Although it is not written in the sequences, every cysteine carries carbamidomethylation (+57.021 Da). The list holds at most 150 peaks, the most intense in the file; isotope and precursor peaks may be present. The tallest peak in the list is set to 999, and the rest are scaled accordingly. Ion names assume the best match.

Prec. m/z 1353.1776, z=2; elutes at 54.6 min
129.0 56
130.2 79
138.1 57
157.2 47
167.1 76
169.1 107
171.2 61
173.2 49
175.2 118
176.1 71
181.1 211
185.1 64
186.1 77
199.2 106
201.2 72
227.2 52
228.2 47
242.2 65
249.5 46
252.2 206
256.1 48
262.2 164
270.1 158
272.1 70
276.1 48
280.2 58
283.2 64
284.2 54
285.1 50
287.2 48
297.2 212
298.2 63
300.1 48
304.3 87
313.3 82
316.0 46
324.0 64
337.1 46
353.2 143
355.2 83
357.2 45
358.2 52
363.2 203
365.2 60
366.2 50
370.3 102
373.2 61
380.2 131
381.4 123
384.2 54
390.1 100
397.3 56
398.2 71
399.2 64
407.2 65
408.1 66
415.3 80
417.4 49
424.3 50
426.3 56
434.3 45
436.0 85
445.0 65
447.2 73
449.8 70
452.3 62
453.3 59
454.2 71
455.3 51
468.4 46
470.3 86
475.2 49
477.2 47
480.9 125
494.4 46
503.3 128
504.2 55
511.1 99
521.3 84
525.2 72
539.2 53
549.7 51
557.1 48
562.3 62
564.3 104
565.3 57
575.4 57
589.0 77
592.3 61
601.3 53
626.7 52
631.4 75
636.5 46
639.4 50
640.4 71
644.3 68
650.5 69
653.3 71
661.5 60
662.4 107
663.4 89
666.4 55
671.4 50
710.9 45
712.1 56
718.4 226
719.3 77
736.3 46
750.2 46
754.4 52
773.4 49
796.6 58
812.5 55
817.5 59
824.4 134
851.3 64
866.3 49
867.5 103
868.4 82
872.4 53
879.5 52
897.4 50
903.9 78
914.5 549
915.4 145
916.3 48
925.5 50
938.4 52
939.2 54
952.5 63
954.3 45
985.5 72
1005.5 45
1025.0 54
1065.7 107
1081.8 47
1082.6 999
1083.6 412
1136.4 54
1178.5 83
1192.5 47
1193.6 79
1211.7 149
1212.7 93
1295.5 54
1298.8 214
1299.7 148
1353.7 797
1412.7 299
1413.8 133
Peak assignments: 175.2 [y1 +R], 262.2 [y2 +S], 390.1 [y3 +Q], 503.3 [y4 +L], 631.4 [y5 +Q], 718.4 [y6 +S], 817.5 [y7 +V], 914.5 [y8 +P], 1082.6 [y10 +PA], 1211.7 [y11 +E], 1298.8 [y12 +S], 1412.7 [y13 +N], 201.2 [b2 +EA], 298.2 [b3 +P], 399.2 [b4 +T], 470.3 [b5 +A], 373.2 [y3-NH3], 280.2 [b3-H2O], 452.3 [b5-H2O], 173.2 [a2], 270.1 [a3], 504.2 [y4 13C], 719.3 [y6 13C], 915.4 [y8 13C], 1083.6 [y10 13C], 1212.7 [y11 13C], 1299.7 [y12 13C], 1413.8 [y13 13C]
Peptide call: EAPTAPSPAQTLENSEPAPVSQLQSR
P(correct): 0.90
Modifications: none | Elemental formula: C114H185N33O43 | Theoretical neutral mass: 2704.3304 Da | Mass error: +3.8 ppm | Bonds covered: 16 of 25 | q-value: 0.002 | From protein: Septin-9 (SEPTIN9, Q9UHD8) | Taxon: Homo sapiens | Observed mass: 2704.341 Da | Residues whose order the peaks leave open: E1-A2, P6-E13, P17-A18

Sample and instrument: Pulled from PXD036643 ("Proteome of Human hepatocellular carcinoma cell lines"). This sample is of Homo sapiens origin. Cells lysed in T-PER with sonication, FASP trypsin digestion, high-pH reversed-phase tip fractionation into six fractions; nanoLC C18 80-min gradient on Orbitrap Fusion Lumos, DDA with HCD and ion-trap MS2. Recorded for this sample: run type: fraction series; strain: HCCLM3; material: cultured cells; health: hepatocellular carcinoma; medium: DMEM with 10% fetal bovine serum; extract: whole-cell lysate tryptic peptides, high-pH reversed-phase fractionated; fraction: 3. The peptides come from proteins digested with trypsin. Peptides were fragmented with HCD. MS2 resolution: low (0.5 m/z tolerance).